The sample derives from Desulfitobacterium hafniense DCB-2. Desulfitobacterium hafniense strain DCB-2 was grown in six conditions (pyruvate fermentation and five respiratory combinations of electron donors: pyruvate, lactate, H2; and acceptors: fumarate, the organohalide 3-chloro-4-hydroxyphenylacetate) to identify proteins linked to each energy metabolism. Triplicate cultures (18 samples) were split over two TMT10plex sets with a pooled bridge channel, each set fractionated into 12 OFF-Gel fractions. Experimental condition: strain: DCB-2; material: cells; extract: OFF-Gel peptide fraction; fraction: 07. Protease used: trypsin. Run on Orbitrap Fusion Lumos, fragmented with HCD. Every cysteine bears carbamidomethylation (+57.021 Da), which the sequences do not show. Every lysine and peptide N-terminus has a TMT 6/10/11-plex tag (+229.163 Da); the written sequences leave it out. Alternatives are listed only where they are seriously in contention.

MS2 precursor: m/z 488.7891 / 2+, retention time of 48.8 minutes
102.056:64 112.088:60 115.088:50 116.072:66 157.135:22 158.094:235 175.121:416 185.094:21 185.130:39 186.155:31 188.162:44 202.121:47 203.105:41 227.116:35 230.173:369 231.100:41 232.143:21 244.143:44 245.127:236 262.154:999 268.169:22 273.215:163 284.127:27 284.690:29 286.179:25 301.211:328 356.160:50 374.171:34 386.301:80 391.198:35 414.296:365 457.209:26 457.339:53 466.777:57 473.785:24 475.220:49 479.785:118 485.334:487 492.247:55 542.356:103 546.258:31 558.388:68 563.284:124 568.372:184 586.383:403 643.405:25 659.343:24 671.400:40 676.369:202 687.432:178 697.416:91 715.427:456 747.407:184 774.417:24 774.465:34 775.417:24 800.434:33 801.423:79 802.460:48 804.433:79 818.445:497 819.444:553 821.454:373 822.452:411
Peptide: ALATESR 99%
Modifications: only the fixed ones
Elemental formula: C38[13C]4H74N11[15N]O14
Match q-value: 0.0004
Source protein: ABC transporter related (Dhaf_2999, B8FYU9)
Residues: 153-159
Taxon: Desulfitobacterium hafniense
Assignments:
175.121,y1
262.154,y2
391.198,y3
492.247,y4
563.284,y5
676.369,y6
301.211,b1
414.296,b2
485.334,b3
586.383,b4
715.427,b5
802.460,b6
158.094,y1-NH3
244.143,y2-H2O
245.127,y2-NH3
374.171,y3-NH3
475.220,y4-NH3
546.258,y5-NH3
659.343,y6-NH3
568.372,b4-H2O
697.416,b5-H2O
273.215,a1
386.301,a2
457.339,a3
558.388,a4
687.432,a5
774.465,a6
479.785,precursor-H2O^2+
157.135,int. LA-CO
185.130,int. LA
203.105,int. TE-CO
231.100,int. TE
268.169,int. LAT-H2O
286.179,int. LAT
102.056,Imm-E
112.088,Imm-R-NH3
230.173,cleaved tag